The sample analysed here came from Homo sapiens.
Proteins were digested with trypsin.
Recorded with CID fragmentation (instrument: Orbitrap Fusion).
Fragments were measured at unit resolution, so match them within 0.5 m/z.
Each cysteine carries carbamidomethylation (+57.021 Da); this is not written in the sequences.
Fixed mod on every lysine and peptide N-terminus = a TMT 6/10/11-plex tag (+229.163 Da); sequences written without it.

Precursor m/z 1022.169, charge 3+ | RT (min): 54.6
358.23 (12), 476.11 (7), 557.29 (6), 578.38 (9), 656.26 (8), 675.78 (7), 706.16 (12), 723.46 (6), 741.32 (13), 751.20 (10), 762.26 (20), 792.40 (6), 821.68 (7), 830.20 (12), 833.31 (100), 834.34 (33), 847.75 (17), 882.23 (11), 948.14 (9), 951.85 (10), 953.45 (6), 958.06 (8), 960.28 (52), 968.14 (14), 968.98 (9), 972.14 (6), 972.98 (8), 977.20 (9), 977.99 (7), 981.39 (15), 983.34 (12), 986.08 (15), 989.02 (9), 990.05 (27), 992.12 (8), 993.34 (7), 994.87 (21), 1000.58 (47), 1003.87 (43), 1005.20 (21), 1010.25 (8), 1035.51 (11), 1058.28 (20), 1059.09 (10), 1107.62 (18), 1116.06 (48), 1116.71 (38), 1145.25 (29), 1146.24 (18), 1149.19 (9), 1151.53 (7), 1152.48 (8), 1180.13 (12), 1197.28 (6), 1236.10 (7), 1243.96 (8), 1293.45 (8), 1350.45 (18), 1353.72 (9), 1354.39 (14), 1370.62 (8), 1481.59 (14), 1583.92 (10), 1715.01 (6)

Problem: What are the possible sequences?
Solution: QPPPLAPQSPQGGVMGGSNSNQQQQM(ox)R
ID confidence: 99%

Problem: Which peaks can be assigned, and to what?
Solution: 833.31 -> b6; 960.28 -> y18^2; 1116.06 -> b21^2; 1003.87 -> y19^2; 1116.71 -> y21^2; 994.87 -> y19-H2O^2; 762.26 -> b5; 1058.28 -> b8; 1350.45 -> y12; 847.75 -> y16^2; 1481.59 -> y13; 1354.39 -> y26^2; 741.32 -> y13^2; 358.23 -> b1; 1180.13 -> b22^2; 706.16 -> y5; 1035.51 -> y8; 1583.92 -> b14; 948.14 -> y7; 1149.19 -> y9; 1370.62 -> b11; 1243.96 -> b23^2; 1293.45 -> y11; 1152.48 -> y22^2; 675.78 -> y12^2; 792.40 -> b14^2; 1715.01 -> b15

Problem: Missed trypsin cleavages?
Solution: Count: 0.

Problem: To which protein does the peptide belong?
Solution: Transcriptional coactivator YAP1 (YAP1, P46937), residues 281 to 307.

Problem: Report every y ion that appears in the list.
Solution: y5, y7, y8, y9, y11, y12, y13, y16, y18, y19, y21, y22 and y26.